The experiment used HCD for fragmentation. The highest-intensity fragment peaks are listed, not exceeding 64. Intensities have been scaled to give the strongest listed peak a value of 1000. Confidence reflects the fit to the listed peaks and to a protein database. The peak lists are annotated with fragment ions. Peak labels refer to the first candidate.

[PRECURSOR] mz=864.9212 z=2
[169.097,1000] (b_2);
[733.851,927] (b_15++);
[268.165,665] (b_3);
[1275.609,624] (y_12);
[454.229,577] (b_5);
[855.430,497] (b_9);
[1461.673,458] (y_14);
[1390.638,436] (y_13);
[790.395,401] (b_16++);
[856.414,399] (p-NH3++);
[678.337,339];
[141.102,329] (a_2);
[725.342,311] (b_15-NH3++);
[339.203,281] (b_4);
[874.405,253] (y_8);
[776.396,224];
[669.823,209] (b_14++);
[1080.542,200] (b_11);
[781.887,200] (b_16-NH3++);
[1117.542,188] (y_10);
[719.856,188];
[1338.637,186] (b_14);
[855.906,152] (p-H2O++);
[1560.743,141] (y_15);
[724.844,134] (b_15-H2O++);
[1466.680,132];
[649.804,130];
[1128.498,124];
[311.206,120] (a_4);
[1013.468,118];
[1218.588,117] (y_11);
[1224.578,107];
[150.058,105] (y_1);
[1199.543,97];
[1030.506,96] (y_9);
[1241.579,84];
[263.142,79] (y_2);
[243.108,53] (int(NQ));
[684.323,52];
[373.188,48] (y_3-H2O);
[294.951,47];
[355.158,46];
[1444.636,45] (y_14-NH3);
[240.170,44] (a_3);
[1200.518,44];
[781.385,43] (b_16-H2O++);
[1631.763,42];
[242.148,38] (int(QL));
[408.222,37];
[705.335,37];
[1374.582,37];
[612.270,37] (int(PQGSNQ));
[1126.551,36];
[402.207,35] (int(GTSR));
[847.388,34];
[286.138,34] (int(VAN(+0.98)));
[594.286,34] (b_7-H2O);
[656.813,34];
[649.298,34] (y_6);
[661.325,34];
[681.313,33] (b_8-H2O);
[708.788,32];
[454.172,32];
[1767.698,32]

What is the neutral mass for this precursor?
Result 1727.828 Da; calc: (m/z − 1.00728) × 2.

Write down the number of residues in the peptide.
It contains 17 residues.

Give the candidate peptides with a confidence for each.
PAVAN(+0.98)GTSRPQGSNQLM [99%]